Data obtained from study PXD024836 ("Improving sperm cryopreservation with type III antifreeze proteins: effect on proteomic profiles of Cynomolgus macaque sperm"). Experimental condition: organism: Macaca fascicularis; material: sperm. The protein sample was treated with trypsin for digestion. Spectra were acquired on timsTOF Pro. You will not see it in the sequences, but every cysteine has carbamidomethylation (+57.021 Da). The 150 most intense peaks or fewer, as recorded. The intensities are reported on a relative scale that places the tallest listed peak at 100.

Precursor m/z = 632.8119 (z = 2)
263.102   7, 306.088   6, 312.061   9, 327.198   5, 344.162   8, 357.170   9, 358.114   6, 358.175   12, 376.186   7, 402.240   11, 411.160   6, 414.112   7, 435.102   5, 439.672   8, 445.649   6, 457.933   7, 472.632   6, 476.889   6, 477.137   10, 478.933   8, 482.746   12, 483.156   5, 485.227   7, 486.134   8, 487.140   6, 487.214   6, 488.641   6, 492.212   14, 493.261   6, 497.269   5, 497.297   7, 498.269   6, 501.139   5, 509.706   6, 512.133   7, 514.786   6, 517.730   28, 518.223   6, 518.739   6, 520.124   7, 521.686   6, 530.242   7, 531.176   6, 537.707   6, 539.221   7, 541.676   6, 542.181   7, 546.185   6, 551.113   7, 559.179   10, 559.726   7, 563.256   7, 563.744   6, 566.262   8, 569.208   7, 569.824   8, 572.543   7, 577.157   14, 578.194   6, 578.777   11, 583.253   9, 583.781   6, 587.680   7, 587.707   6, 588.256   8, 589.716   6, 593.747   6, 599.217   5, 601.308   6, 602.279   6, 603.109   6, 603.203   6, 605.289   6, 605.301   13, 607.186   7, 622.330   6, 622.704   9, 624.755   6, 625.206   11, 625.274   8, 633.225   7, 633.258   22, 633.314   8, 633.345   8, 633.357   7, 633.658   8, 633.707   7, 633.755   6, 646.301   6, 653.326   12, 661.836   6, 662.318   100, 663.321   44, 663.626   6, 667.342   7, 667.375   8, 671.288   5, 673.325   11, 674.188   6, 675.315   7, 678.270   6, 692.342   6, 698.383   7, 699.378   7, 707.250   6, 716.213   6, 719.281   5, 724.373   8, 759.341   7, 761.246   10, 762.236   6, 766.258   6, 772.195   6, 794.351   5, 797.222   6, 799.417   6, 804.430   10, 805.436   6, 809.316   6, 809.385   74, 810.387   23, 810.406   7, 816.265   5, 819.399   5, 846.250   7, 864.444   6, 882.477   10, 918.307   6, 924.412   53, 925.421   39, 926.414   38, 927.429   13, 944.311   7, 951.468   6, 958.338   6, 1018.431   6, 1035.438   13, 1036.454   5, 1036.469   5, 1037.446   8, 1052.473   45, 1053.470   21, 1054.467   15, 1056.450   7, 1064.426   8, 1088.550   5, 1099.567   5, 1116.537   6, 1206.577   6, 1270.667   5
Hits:
1) VLQDFGLD(-18.01)GYR, probability 85%
2) something unlisted, probability 15%
Modified residues: dehydration on D8
Monoisotopic mass: 1263.6248 Da
Neutral mass: 1263.609 Da
Assigned peaks:
357.170,LQD internal
492.212,y4
517.730,y9-H2O++
518.223,y9-NH3++
605.301,y5
662.318,y6
663.321,y6 13C
809.385,y7
810.387,y7 13C
924.412,y8
925.421,y8 13C
1035.438,y9-NH3
1052.473,y9
1053.470,y9 13C
1054.467,y9 13C2